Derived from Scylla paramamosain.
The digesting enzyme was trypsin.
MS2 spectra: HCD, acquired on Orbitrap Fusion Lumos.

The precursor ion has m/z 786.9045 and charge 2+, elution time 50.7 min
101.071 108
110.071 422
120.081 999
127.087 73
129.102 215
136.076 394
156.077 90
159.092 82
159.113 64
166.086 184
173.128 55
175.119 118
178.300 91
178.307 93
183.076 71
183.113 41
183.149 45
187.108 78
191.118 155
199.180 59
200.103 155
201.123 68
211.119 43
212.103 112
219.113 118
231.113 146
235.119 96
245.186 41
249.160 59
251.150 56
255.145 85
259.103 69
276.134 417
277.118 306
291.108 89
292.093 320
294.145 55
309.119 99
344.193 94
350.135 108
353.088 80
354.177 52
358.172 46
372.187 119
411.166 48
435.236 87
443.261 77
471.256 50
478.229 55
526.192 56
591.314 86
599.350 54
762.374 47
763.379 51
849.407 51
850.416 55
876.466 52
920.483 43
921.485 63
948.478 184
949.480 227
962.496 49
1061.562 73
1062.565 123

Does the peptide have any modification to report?
None.

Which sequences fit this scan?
{"VSGGGLKGEYIFAQF": "99%"}

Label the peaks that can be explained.
101.071: Imm-Q, 120.081: Imm-F, 136.076: Imm-Y, 159.113: a_2, 166.086: y_1, 187.108: b_2, 259.103: int SGGG, 276.134: y_2-H2O, 277.118: y_2-NH3, 294.145: y_2, 350.135: int GEY, 358.172: b_5, 443.261: a_6, 471.256: b_6, 478.229: int KGEY, 599.350: b_7, 920.483: a_10, 948.478: b_10, 1061.562: b_11

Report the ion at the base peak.
Identity of m/z 120.081: Imm-F - the immonium ion of phenylalanine.

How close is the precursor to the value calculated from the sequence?
Using the theoretical m/z of 786.9065, one obtains an error of -2.5 ppm.